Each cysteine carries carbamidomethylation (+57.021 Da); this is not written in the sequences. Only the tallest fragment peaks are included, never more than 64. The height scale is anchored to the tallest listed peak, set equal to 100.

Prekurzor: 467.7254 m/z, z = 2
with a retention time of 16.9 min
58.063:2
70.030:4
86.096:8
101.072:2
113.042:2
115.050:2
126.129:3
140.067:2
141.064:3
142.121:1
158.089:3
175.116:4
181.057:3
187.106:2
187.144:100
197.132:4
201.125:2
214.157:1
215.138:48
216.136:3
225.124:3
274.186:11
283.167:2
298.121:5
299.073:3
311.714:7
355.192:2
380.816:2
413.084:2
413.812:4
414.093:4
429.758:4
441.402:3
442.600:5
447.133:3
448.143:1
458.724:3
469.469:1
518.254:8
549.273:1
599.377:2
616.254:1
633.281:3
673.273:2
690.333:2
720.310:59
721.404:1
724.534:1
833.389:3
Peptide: TISDEDVR (0.99)
Mods: none
Molecular formula: C37H63N11O17
Error: -4.4 ppm
Bond coverage: 6 of 7
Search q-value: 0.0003
Observed mass: 933.436 Da
Ion assignments: 86.096 is immonium L/I, 158.089 is y1-17, 175.116 is y1, 187.144 is a2, 215.138 is b2, 274.186 is y2, 447.133 is int SDED, 458.724 is precursor-18(2+), 518.254 is y4, 616.254 is y5-17, 633.281 is y5, 720.310 is y6, 833.389 is y7

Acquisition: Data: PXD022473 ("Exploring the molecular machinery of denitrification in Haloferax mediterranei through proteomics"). Species of origin: Haloferax mediterranei ATCC 33500. Sample conditions: strain: R-4 (ATCC 33500); material: membrane fraction (detergent micelles); genotype: wild type; treatment: anaerobic with 50 mM nitrate (denitrifying); time: 6 days anaerobic incubation; medium: 20% salt water with 0.5% yeast extract; extract: Triton X-100 solubilised membrane proteins; method: reversed-phase peptide LC, positive ESI QTOF, Auto MS/MS. Cleaved with trypsin. The experiment used CID for fragmentation.